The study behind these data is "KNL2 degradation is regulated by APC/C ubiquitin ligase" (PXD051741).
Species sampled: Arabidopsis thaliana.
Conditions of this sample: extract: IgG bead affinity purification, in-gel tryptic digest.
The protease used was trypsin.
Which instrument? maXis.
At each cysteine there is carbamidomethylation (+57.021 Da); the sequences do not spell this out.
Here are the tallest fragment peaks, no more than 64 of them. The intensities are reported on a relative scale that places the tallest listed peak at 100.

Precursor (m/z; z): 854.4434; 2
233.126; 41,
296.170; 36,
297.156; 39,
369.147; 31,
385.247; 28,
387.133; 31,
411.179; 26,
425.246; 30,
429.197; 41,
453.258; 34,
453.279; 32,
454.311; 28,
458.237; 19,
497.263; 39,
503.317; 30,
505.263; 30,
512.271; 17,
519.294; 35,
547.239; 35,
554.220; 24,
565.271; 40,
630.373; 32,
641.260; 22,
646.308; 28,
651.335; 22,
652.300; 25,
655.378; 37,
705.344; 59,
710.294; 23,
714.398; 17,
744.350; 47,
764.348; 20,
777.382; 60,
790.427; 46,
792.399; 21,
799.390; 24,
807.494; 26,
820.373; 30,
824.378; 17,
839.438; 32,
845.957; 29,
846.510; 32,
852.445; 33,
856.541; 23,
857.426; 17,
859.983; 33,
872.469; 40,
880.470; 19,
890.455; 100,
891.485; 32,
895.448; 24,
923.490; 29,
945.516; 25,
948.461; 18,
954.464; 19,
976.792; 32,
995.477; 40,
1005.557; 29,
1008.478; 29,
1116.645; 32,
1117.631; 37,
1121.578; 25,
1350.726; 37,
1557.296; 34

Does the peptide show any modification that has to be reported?
No modification to report.

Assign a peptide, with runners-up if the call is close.
1) IDEAYLILEELMQK (confidence 0.99)

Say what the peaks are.
519.294 [y4] | 777.382 [y6] | 890.455 [y7] | 1116.645 [y9] | 1350.726 [y11] | 429.197 [b4] | 705.344 [b6]

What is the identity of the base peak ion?
The peak at m/z 890.455 belongs to y7, i.e. the last 7 residues (LEELMQK), charge 1+.